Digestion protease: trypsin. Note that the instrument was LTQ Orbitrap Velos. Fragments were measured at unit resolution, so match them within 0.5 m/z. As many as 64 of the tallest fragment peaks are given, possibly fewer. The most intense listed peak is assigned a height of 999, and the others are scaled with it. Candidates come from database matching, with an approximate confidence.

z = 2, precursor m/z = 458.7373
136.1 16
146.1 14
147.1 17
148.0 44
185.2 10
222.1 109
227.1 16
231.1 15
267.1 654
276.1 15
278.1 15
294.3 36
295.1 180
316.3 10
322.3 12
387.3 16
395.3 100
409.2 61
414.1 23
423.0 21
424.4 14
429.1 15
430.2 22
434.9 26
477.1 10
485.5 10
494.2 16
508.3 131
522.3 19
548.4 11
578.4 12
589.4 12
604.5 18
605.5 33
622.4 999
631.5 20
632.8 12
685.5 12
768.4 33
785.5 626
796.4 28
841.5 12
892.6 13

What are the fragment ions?
294.3: y2
395.3: y3
508.3: y4
622.4: y5
785.5: y6
295.1: b2
409.2: b3
768.4: y6-NH3
267.1: a2

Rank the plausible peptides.
MYNLTFK
ID confidence: very strong, 99%
Runners-up: -

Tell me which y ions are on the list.
y2, y3, y4, y5 and y6.

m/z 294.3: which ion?
The ion y2 gives the peak at m/z 294.3; it corresponds to the last 2 residues (FK), charge 1+.

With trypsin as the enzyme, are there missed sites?
None were missed.